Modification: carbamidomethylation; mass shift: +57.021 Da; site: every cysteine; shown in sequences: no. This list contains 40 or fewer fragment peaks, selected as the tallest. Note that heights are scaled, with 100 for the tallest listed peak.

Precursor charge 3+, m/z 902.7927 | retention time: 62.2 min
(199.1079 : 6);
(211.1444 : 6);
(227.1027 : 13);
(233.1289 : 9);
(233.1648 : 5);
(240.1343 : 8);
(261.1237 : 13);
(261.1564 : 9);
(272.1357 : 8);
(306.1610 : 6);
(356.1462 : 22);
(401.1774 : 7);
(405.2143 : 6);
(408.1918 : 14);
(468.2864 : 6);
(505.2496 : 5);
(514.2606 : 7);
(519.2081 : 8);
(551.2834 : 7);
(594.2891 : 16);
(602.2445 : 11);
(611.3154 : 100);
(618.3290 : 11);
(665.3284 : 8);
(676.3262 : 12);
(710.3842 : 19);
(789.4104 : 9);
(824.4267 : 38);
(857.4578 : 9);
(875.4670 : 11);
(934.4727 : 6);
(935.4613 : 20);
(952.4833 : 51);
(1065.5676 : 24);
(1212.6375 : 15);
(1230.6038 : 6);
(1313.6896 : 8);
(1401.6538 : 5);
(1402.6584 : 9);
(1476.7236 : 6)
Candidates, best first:
* EKPYFPIPEEYTFIQNVPLED[-18.0106]R - high, 85%
Molecular formula: C128H184N28O37 | Calculated monoisotopic mass: 2705.3377 Da | Intensity explained: 85% | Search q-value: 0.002 | Species: Homo sapiens | Neutral mass: 2705.356 Da | Residues whose order the peaks leave open: E1-F5, P6-I7, P8-E9, D21-R22
Annotation: internal-PE-CO = 199.1079, internal-PI = 211.1444, internal-PE = 227.1027, internal-PY-CO = 233.1289, b2-H2O = 240.1343, internal-PY = 261.1237, y2 = 272.1357, y5++ = 306.1610, internal-PEE = 356.1462, y3 = 401.1774, internal-PYF = 408.1918, y4 = 514.2606, internal-PEEY = 519.2081, b9++ = 551.2834, y5-NH3 = 594.2891, y5 = 611.3154, internal-PYFPI = 618.3290, b5 = 665.3284, y6 = 710.3842, y7 = 824.4267, b7-H2O = 857.4578, b7 = 875.4670, y8-H2O = 934.4727, y8-NH3 = 935.4613, y8 = 952.4833, y9 = 1065.5676, y10 = 1212.6375, b10 = 1230.6038, y11 = 1313.6896

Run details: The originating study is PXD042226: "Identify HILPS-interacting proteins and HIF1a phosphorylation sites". Sample organism: Homo sapiens. Experimental condition: material: in vitro kinase reaction (recombinant GST-HIF1a); treatment: kinase: PLK1 T210D (active). Digest: trypsin. The fragmentation method was HCD, and the measurements were made on Q Exactive.